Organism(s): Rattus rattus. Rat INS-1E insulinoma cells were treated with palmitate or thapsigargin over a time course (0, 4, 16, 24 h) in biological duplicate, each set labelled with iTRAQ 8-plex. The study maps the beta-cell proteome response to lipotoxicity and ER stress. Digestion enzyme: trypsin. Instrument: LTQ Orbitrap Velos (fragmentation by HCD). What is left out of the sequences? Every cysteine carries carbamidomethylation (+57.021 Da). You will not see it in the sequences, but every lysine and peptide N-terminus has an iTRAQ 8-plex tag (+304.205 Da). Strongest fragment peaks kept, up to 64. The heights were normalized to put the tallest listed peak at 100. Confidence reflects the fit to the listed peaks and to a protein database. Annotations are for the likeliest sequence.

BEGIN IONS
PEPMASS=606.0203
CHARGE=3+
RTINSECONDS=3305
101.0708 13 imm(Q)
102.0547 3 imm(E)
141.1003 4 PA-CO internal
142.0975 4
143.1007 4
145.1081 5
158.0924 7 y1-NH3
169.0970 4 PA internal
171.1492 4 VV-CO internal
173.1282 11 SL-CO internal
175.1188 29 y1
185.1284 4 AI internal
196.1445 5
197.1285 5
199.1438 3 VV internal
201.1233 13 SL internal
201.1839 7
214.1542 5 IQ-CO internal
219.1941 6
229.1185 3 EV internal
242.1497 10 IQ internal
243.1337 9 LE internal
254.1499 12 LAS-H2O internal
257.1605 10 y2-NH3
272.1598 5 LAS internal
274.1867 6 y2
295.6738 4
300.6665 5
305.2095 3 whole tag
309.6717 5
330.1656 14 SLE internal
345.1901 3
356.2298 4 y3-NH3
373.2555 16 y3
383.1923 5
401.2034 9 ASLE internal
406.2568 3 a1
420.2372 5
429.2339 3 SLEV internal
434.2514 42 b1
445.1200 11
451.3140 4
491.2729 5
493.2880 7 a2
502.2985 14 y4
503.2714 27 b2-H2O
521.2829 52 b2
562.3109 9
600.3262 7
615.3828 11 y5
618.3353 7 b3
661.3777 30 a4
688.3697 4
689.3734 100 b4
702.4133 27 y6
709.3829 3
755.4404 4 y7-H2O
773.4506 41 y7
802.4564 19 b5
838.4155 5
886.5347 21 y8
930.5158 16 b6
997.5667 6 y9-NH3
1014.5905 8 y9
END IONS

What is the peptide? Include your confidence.
ESPAIQLASLEVVR
Assignment confidence: very strong
Also possible: none

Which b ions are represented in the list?
b1, b2, b3, b4, b5 and b6.